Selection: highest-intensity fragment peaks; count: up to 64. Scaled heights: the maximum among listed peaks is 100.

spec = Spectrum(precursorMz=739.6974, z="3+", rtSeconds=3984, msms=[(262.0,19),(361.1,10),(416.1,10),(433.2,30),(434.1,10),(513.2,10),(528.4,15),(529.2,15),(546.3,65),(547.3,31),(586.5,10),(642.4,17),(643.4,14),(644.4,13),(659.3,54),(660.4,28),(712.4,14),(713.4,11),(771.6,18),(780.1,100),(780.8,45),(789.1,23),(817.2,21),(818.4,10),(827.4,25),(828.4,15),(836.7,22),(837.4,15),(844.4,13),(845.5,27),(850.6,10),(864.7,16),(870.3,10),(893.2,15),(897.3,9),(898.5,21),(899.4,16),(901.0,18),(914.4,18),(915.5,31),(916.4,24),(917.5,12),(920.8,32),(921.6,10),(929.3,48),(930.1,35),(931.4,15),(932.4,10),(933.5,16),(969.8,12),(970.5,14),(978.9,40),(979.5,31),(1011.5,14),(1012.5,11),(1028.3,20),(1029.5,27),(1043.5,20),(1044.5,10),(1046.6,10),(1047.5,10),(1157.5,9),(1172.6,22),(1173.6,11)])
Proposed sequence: no confident match
Observed mass: 2216.070 Da

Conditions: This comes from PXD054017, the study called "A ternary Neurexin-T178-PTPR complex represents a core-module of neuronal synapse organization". The study covers Mus musculus and Rattus norvegicus. Experimental condition: material: brain membrane fraction; treatment: affinity purification with anti-NRX1-3; method: Orbitrap Elite, CID top10. Enzymatic digestion was performed using trypsin. Fragmentation | CID. Fragment masses are of low resolution, good to about 0.5 m/z.